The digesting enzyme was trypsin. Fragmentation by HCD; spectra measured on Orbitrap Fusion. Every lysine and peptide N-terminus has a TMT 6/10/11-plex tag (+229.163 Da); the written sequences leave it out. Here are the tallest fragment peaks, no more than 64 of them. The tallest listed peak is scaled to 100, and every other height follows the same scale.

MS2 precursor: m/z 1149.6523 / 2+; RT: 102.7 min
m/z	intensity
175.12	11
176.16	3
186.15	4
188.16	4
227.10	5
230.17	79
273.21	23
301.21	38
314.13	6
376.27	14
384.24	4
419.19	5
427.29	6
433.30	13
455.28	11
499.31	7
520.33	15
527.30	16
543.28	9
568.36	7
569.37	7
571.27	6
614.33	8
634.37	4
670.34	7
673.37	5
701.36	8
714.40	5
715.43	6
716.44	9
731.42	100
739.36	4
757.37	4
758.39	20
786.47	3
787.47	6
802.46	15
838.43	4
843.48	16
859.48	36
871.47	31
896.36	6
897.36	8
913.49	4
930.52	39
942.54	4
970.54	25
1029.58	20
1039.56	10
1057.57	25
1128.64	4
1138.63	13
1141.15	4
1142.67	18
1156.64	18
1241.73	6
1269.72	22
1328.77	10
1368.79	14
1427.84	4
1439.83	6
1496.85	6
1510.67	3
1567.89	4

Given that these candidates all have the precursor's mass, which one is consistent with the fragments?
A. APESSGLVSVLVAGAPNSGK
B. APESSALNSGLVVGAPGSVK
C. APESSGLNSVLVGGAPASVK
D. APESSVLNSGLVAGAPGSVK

A, that is, APESSGLVSVLVAGAPNSGK. Per candidate, the matched b and y ions number 27 for A, 6 for B, 8 for C and 6 for D.

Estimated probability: 99%
Peaks accounted for: 227.10: int PE | 230.17: tag ion | 273.21: a1 | 301.21: b1 | 314.13: int PES | 376.27: y1 | 433.30: y2 | 499.31: a3 | 520.33: y3 | 527.30: b3 | 571.27: int PESSGL | 614.33: b4 | 634.37: y4 | 673.37: a5 | 701.36: b5 | 714.40: y5-NH3 | 731.42: y5 | 758.39: b6 | 802.46: y6 | 843.48: a7 | 859.48: y7 | 871.47: b7 | 913.49: y8-NH3 | 930.52: y8 | 942.54: a8 | 970.54: b8 | 1029.58: y9 | 1039.56: b9-H2O | 1057.57: b9 | 1128.64: a10 | 1138.63: b10-H2O | 1141.15: precursor-NH3++ | 1142.67: y10 | 1156.64: b10 | 1241.73: y11 | 1269.72: b11 | 1328.77: y12 | 1368.79: b12 | 1427.84: y13 | 1439.83: b13 | 1496.85: b14 | 1567.89: b15